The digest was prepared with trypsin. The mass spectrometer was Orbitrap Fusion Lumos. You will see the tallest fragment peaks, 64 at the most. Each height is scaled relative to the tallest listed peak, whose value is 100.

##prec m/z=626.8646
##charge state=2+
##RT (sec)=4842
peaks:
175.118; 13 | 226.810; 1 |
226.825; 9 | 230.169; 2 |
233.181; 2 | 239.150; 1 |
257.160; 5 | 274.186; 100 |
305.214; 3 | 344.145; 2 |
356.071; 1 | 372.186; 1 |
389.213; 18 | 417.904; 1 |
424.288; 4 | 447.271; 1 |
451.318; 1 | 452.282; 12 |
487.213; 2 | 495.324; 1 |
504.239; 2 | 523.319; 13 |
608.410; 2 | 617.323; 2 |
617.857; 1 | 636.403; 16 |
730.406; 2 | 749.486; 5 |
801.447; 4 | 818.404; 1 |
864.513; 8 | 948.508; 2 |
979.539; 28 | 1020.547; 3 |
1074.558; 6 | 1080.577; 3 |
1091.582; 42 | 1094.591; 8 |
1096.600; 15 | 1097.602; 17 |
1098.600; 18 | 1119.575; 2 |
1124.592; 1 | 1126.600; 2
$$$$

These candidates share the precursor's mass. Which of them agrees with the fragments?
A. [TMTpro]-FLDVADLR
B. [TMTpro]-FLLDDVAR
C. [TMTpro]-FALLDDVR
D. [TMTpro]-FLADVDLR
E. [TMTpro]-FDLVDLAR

Choice C, [TMTpro]-FALLDDVR. Compare the matched b and y ions: 3 for A, 3 for B, 13 for C, 5 for D and 3 for E.

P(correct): 99%
Assignments:
m/z 175.118: y1+
m/z 257.160: y2-NH3+
m/z 274.186: y2+
m/z 305.214: intact tag
m/z 344.145: LDD internal
m/z 372.186: y3-NH3+
m/z 389.213: y3+
m/z 424.288: a1+
m/z 452.282: b1+
m/z 487.213: y4-NH3+
m/z 495.324: a2+
m/z 504.239: y4+
m/z 523.319: b2+
m/z 608.410: a3+
m/z 617.323: y5+
m/z 617.857: precursor-H2O++
m/z 636.403: b3+
m/z 730.406: y6+
m/z 749.486: b4+
m/z 801.447: y7+
m/z 864.513: b5+
m/z 979.539: b6+